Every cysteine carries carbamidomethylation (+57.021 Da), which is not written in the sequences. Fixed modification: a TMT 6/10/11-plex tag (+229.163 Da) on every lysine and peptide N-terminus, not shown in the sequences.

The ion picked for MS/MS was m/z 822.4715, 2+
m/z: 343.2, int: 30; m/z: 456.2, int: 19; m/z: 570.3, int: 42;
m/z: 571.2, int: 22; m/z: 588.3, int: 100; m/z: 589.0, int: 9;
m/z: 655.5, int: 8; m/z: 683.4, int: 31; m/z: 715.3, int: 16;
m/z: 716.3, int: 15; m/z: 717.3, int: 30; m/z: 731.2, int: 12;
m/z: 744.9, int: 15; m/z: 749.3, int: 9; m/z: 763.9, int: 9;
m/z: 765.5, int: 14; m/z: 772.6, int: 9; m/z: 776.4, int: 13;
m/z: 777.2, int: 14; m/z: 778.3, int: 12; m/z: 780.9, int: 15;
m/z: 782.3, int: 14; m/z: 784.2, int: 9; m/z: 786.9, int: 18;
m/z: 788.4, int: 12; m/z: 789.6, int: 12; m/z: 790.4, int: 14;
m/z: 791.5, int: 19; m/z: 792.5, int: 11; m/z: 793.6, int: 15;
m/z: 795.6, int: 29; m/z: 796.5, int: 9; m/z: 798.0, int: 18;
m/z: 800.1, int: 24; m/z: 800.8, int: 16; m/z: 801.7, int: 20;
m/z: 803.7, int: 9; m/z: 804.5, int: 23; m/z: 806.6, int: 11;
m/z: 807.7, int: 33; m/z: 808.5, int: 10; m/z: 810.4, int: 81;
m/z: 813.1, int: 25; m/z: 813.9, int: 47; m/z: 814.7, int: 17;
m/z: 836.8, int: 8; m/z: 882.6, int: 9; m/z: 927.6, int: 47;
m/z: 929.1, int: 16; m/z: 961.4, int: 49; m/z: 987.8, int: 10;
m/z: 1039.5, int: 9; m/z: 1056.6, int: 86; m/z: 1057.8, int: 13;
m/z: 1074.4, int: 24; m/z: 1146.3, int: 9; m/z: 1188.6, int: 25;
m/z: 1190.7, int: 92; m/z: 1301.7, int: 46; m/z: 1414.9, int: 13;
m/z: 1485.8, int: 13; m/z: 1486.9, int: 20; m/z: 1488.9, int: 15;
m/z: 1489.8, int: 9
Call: LLNIMIEPQSTR
Confidence: confident, 99%
Runners-up: none close
Modified residues: only the fixed ones; Chemical formula: C69[13C]4H127N18[15N]O21S; Monoisotopic mass: 1642.9279 Da; Error: +0.3 ppm; Share of listed intensity explained: 41%; Cleavages seen: 6 of 11; Protein: 2-hydroxyacyl-CoA lyase 1 (Hacl1, Q9QXE0); Organism: Mus musculus
Fragment ions:
588.3 y5
1056.6 b7
961.4 y8
813.9 parent-H2O++
927.6 b6
1301.7 y11
570.3 b3
683.4 b4
717.3 y6
343.2 b1
1188.6 y10
1074.4 y9
456.2 b2
1039.5 b7-NH3
655.5 a4

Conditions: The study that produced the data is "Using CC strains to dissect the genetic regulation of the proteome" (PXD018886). The sample was taken from Mus musculus. Experimental condition: material: liver; strain: Collaborative Cross inbred strains (mixed); mixed: 10 Collaborative Cross mice of both sexes plus pooled reference channel. Proteins were proteolysed with trypsin. The peptide ions were fragmented by CID; the mass spectrometer was Orbitrap Fusion Lumos. Fragment tolerance: 0.5 m/z.